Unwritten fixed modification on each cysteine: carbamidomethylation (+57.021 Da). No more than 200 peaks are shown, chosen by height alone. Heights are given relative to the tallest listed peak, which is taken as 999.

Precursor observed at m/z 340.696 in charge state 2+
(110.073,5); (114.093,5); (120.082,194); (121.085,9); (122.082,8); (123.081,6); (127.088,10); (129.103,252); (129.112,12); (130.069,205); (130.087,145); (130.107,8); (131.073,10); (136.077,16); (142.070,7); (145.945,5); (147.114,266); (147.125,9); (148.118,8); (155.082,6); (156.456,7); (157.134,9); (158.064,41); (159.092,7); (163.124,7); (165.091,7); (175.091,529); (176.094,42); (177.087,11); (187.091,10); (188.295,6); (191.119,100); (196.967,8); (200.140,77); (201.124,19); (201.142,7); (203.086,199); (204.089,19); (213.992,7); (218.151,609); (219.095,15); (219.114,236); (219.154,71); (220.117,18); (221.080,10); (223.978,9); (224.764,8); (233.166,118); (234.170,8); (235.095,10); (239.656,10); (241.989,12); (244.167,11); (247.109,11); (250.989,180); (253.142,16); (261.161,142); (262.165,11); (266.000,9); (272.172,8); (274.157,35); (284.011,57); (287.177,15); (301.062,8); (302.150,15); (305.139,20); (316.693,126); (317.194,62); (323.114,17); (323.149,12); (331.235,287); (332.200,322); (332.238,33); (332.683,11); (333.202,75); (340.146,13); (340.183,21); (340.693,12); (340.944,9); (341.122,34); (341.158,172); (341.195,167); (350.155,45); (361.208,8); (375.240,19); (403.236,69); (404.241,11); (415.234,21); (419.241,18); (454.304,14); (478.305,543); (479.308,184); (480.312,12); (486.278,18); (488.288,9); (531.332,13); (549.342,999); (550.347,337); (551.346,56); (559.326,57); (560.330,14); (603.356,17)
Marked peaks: 147.114: y1 | 218.151: y2 | 331.235: y3 | 478.305: y4 | 239.656: y4^2+ | 549.342: y5 | 203.086: b2 | 350.155: b3 | 129.103: y1-H2O | 130.087: y1-NH3 | 200.140: y2-H2O | 201.124: y2-NH3 | 175.091: a2 | 340.693: precursor^2+ | 191.119: internal AF-CO | 219.114: internal AF | 233.166: internal FL-CO | 261.161: internal FL | 332.200: internal AFL | 403.236: internal AFLA | 120.082: immonium F | 121.085: immonium F M+1 | 148.118: y1 M+1 | 176.094: a2 M+1 | 201.142: y2-H2O M+1 | 204.089: b2 M+1 | 219.154: y2 M+1 | 220.117: internal AF M+1 | 234.170: internal FL-CO M+1 | 262.165: internal FL M+1 | 332.238: y3 M+1 | 333.202: internal AFL M+1 | 404.241: internal AFLA M+1 | 479.308: y4 M+1 | 480.312: y4 M+2 | 550.347: y5 M+1 | 551.346: y5 M+2
Leading candidate: MAFLAK
Assignment confidence: moderate
Close rivals: MAFIAK [very low]
The I/L forms fit the peaks equally well.

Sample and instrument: In terms of species, the sample is from Homo sapiens. Proteins were subjected to digestion with trypsin. Fragmented using HCD.